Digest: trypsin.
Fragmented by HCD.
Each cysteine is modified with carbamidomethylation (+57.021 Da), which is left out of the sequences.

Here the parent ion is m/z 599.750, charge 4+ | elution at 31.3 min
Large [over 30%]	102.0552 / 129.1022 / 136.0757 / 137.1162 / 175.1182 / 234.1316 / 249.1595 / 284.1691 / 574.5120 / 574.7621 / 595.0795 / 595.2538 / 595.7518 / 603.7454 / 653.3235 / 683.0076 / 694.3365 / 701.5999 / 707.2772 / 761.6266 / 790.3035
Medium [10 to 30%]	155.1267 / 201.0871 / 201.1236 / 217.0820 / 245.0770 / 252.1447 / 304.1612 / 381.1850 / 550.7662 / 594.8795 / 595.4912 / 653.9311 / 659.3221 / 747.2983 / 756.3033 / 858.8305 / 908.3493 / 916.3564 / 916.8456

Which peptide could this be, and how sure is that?
  LYCKN(+0.98)HSGNDERDEEDEER: highly likely, 95%

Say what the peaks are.
175.1182 y1+ | 304.1612 y2+ | 603.7454 y9++ | 790.3035 y13++ | 858.8305 y14++ | 916.3564 y15++ | 653.9311 y16+++ | 707.2772 y17+++ | 761.6266 y18+++ | 595.7518 b10++ | 249.1595 a2+ | 595.2538 precursor-H2O++++ | 595.4912 precursor-NH3++++ | 217.0820 internal DE-CO | 245.0770 internal DE | 381.1850 internal KN(+0.98)H | 102.0552 Imm-E | 136.0757 Imm-Y

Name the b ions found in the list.
b10.